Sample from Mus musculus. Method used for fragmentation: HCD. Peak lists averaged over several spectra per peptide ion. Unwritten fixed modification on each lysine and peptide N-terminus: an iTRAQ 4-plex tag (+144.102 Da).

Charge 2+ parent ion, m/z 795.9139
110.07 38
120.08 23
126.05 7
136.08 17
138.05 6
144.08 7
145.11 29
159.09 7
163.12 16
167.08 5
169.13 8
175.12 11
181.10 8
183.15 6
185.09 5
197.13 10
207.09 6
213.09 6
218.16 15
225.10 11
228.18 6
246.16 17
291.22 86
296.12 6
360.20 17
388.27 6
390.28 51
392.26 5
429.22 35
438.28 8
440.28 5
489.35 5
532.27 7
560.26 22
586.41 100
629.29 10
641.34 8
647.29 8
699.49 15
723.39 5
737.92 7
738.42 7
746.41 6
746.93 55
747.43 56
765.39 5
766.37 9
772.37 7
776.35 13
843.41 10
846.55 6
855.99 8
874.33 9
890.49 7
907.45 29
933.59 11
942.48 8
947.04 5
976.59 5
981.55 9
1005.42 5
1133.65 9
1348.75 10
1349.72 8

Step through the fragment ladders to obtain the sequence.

Precursor m/z = 795.9139, charge = 2+, neutral mass = 1589.813 Da.

The y-ion series, read from the C-terminus, with a start of 19.018 (water plus a proton):
y1 291.22: +272.20 = K(+144.10)
y2 390.28: +99.06 = V
y3 489.35: +99.07 = V
y4 586.41: +97.06 = P
y5 699.49: +113.08 = L/I
y6 846.55: +147.06 = F
y7 933.59: +87.04 = S
Interval from the last y ion to the full peptide (MH+): 657.23 = a stretch of undetermined residues

We read the b series from the N-terminus, starting from a proton (1.007):
b1 246.16: +245.15 = T with the terminal +144.10
b2 360.20: +114.04 = N
b? 1005.42: +645.22 = a stretch of undetermined residues

From b 360.20, y 933.59 and the neutral mass: 298.04 = a stretch of undetermined residues

The steps fix TN[gap 298.04]SFLPVVK, where a mass stands for residues that they leave open. L is written for L/I.

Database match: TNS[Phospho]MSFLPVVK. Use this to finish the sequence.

298.04 Da is S[Phospho]M, whose residues add up to 298.039.
Peptide mass: 1589.813 Da (calculated).

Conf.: 99%
Identified fragments: 291.22 y1 +K; 390.28 y2 +V; 489.35 y3 +V; 586.41 y4 +P; 699.49 y5 +L; 846.55 y6 +F; 933.59 y7 +S; 246.16 b1 +T; 360.20 b2 +N; 1005.42 b7; 1133.65 y9-H3PO4; 429.22 b3-H3PO4; 560.26 b4-H3PO4; 647.29 b5-H3PO4; 874.33 b6-H2O; 907.45 b7-H3PO4; 218.16 a1; 746.93 p-H3PO4(2+); 169.13 int(PV-CO); 197.13 int(PV); 120.08 immonium F; 145.11 cleaved tag; 747.43 p-H3PO4(2+) iso1